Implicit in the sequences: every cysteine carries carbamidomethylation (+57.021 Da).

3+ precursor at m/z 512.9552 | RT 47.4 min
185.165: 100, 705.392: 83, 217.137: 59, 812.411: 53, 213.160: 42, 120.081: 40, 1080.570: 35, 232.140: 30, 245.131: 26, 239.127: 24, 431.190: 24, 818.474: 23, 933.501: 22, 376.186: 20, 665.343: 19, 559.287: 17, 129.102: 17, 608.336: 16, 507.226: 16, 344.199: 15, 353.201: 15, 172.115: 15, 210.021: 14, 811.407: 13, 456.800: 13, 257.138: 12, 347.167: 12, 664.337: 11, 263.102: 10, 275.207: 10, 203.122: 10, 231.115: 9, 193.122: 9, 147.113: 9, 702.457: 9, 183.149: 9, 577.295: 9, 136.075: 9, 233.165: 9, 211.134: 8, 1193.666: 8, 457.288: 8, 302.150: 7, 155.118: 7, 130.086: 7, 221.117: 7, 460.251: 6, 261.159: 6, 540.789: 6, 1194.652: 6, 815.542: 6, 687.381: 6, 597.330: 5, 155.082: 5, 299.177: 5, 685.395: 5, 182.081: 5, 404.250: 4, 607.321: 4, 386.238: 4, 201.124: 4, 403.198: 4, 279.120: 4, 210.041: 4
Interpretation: IVMLFDLPGFEKK 99%
Modified residues: none
Elemental formula: C74H117N15O18S
Theoretical neutral mass: 1535.8422 Da
Share of listed intensity explained: 67%
Bonds covered: 10 of 12
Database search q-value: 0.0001
Protein's organism: Toxoplasma gondii
Fragment annotation:
185.165	a2
705.392	y6
217.137	int ML-CO
213.160	b2
120.081	imm F
1080.570	y9
245.131	int ML
431.190	int PGFE
818.474	y7
933.501	y8
376.186	int LFD
559.287	int PGFEK
129.102	y1-H2O
608.336	y5
507.226	int MLFD
344.199	b3
353.201	y6²⁺
263.102	int FD
275.207	y2
203.122	int VM-CO
231.115	int VM
147.113	y1
233.165	int LF-CO
457.288	b4
302.150	int PGF
130.086	y1-NH3
261.159	int LF
540.789	y9²⁺
687.381	y6-H2O
597.330	y10²⁺
155.082	int PG
404.250	y3
386.238	y3-H2O

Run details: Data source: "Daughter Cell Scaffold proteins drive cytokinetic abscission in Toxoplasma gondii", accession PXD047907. Organism: Toxoplasma gondii GT1. The study characterises Daughter Cell Scaffold proteins (DCS1, DCS2, PP2A-B2/DCS3) needed for cytokinetic abscission in Toxoplasma gondii tachyzoites. HA-tagged auxin-degradable strains and the parental Tir1 strain were used in anti-HA co-immunoprecipitations, with input and bound fractions analysed by mass spectrometry to find interacting partners. Sample details: material: tachyzoites. Protease for the digest: trypsin. For these measurements the instrument was Q Exactive.